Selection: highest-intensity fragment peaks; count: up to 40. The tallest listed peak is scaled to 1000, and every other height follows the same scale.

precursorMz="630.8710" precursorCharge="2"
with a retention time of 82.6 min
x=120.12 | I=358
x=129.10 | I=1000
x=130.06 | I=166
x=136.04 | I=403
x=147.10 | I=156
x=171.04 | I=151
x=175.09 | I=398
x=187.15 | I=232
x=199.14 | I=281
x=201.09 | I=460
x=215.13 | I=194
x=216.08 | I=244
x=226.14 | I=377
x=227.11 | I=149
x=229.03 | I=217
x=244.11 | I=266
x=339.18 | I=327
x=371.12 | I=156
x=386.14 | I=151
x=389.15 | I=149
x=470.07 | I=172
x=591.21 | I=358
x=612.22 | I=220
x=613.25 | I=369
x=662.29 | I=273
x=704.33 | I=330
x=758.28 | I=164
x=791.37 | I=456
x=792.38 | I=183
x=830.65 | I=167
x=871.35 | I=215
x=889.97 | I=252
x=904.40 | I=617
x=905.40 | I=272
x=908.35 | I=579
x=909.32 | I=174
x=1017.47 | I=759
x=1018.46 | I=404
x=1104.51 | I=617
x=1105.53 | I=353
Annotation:
- y1, 175.09
- y5, 662.29
- y6, 791.37
- y7, 904.40
- y8, 1017.47
- y9, 1104.51
- b2, 244.11
- b4, 470.07
- b3-H2O, 339.18
- a1, 129.10
- a2, 216.08
- immonium F, 120.12
- y6 isotope, 792.38
- y7 isotope, 905.40
- y8 isotope, 1018.46
- y9 isotope, 1105.53
Match: (cam)-VSLLEQVFIR, fairly confident
Monoisotopic mass: 1259.7238 Da
Backbone bonds with an ion: 6 of 9
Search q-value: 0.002
Protein match: Small nuclear ribonucleoprotein Sm D3 (A0A913XKL2)
Residues: 55-64
Measured neutral mass: 1259.727 Da

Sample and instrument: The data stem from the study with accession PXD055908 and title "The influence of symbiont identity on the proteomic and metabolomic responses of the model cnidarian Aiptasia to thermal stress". The sample is from Exaiptasia diaphana. Enzymatic digestion was performed using trypsin. For these measurements the instrument was Orbitrap Fusion Lumos and fragmentation was done by HCD. MS2 resolution: low (0.5 m/z tolerance).